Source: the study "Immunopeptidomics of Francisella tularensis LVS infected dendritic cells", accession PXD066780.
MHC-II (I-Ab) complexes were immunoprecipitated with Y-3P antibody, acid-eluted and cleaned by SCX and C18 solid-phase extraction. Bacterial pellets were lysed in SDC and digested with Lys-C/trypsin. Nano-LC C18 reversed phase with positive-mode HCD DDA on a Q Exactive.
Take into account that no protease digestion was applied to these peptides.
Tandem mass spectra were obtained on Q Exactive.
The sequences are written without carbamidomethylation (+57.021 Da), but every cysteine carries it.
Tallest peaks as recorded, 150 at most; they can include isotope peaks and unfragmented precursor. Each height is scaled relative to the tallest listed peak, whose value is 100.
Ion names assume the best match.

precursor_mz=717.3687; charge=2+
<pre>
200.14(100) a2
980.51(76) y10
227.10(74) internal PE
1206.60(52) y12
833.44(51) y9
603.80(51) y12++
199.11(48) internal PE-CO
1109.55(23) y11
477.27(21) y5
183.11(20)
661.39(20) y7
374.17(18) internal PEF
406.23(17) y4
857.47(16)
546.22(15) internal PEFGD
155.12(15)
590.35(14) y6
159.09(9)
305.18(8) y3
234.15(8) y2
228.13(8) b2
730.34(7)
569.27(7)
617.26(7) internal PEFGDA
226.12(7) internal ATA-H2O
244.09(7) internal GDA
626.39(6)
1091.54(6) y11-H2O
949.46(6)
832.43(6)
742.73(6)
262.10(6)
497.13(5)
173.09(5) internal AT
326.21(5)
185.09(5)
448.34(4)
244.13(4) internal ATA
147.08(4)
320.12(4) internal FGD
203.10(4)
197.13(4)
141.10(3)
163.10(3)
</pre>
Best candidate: NLPEFGDAIATASK
ID confidence: secure
Modified residues: none
Intensity explained: 82%
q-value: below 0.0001
Protein: Talin-1 (Tln1, P26039)
Protein positions: 1418-1431
Protein's organism: Mus musculus
Residues whose order the peaks leave open: N1-L2, G6-D7, S13-K14